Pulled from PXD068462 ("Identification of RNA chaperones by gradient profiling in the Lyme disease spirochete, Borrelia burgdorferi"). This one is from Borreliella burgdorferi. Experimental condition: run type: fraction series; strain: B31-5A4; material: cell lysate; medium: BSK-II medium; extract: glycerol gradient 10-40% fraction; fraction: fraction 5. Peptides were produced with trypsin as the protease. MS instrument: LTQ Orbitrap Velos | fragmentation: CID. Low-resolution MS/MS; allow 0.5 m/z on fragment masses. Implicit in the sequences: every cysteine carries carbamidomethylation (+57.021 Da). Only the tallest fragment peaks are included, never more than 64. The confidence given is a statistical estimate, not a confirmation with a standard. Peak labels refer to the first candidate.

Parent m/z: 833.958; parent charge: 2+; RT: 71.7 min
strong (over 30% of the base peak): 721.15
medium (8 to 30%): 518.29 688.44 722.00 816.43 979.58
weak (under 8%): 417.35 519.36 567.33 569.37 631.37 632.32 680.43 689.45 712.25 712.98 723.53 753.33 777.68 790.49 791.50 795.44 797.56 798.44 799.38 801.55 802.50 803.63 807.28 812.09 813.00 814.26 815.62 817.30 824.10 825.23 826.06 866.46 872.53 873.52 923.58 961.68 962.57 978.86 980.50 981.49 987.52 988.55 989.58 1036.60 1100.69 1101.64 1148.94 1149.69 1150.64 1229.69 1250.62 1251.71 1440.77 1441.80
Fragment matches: y13++ (721.15), y6+ (688.44), y4+ (518.29), b9+ (979.58), b11+ (1149.69), y6+ isotope (689.45), b9+ isotope (980.50), y9+ (987.52), y7+ (801.55), b8+ (866.46), y8+ (872.53), y5+ (631.37), b11+ isotope (1150.64), y9+ isotope (988.55), y4+ isotope (519.36), b6+ (680.43), y3+ (417.35), y13+ (1440.77), y7+ isotope (802.50), y10+ (1100.69), y10+ isotope (1101.64), b7+ (795.44), b10+ (1036.60), y8+ isotope (873.52), y5+ isotope (632.32), y13+ isotope (1441.80)
Possible peptides:
#1 ILPNEIDAIGITNQR - confident, 99%
Mods: none
Formula: C72H123N21O24
Monoisotopic mass: 1665.9050 Da
Bond coverage: 9 of 14
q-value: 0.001
Observed mass: 1665.901 Da